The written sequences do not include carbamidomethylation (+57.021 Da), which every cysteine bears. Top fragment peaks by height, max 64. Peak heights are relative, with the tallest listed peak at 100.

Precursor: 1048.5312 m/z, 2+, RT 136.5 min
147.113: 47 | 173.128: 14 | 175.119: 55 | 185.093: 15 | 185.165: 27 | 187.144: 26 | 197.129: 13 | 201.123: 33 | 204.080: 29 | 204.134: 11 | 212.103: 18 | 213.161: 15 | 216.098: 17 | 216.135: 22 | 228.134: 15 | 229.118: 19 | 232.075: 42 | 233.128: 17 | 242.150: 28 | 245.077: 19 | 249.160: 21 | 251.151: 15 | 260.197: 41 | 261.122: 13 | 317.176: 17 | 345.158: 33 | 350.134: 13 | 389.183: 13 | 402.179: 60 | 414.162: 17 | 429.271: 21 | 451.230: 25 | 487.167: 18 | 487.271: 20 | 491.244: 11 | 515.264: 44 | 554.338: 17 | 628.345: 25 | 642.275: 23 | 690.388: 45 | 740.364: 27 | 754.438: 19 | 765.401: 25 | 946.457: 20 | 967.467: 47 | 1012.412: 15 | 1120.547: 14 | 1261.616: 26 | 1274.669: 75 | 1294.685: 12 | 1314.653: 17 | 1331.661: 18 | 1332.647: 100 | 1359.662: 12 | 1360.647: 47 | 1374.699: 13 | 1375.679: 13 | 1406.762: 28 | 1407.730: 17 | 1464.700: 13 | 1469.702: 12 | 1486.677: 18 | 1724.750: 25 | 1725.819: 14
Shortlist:
1) CALGIIHPNSDIDGMEILK, probability 99%
PTMs: only the fixed ones | Precursor error: +1.7 ppm | Matched intensity: 32% | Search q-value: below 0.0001 | Order not shown by the fragments: C1-A2, P8-N9, S10-D13, G14-I17
Annotation: {"b4": 402.179, "y1": 147.113, "y6": 690.388, "b5": 515.264, "b2": 232.075, "y2": 260.197, "b3": 345.158, "a2": 204.080, "internal ALG": 242.150, "b7": 765.401, "b6": 628.345, "internal PNSDID": 642.275, "a5": 487.271, "y12": 1331.661, "internal PNSD": 414.162, "y10": 1120.547}

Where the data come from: Sampled organism(s): Schistosoma mansoni. Protein digestion was performed with trypsin.